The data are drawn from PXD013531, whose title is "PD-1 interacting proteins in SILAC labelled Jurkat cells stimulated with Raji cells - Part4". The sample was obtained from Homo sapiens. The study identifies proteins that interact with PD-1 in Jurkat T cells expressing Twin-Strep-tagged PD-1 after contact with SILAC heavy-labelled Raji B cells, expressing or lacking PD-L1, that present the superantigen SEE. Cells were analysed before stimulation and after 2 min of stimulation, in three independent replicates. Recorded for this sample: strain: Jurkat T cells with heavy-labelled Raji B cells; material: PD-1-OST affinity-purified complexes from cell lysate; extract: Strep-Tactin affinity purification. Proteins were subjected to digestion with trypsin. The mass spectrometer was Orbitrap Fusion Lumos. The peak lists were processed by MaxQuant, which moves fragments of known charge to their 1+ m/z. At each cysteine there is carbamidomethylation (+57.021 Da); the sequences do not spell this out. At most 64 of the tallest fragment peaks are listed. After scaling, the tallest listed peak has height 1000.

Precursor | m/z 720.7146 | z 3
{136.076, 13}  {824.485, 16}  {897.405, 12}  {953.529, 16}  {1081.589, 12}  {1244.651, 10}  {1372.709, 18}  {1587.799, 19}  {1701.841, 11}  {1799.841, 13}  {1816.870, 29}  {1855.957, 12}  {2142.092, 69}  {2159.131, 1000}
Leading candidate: FRVTQLPNGRDFHMSVVR as its M+1 isotope
Estimated probability: 45%
Other candidates: none
Precursor neutral mass: 2159.122 Da (M+1 peak)
Peak identities: 1855.957 y16, 824.485 b7-H2O, 2159.131 p